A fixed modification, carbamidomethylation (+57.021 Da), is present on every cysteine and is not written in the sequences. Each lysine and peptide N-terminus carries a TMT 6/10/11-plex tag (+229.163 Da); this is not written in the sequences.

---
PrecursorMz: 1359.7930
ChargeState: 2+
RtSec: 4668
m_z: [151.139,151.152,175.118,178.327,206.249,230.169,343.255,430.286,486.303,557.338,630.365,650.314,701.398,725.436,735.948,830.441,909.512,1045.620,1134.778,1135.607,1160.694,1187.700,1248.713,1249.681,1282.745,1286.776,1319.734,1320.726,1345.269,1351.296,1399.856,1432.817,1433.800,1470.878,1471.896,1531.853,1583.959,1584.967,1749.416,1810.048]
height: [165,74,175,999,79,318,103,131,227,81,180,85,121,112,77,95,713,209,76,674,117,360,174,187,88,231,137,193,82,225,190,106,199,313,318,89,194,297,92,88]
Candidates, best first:
1) LSAEAEKVLALPEPSPAAPTLR - confident
Calculated mass: 2717.5733 Da
Precursor error: -0.7 ppm
Intensity explained: 65%
Source protein: Plectin (PLEC, Q15149)
Protein's organism: Homo sapiens
Neutral mass: 2717.571 Da
Residues whose order the peaks leave open: A3-E4, P12-E13, P14-S15, P16-A17, P19-L21
Identified fragments:
- y9, 909.512
- y11, 1135.607
- b7, 1187.700
- tag ion, 230.169
- b10, 1470.878
- b11 iso1, 1584.967
- b8, 1286.776
- y4, 486.303
- p-NH3^2, 1351.296
- b11, 1583.959
- y13 iso1, 1320.726
- b9, 1399.856
- b4, 630.365
- y1, 175.118
- y12, 1248.713
- y13, 1319.734
- b2, 430.286
- b5, 701.398
- y7, 725.436
- y14, 1432.817
- b1, 343.255
- b6, 830.441
- b13, 1810.048
- y5, 557.338

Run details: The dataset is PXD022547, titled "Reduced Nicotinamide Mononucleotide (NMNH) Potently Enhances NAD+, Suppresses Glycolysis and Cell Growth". The sample is from Homo sapiens. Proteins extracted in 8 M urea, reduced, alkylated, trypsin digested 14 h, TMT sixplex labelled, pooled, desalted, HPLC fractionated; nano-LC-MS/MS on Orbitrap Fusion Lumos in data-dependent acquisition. Sample details: material: cultured cells. The proteins had been digested by trypsin. Instrument used: Orbitrap Fusion Lumos. Fragmentation used: HCD.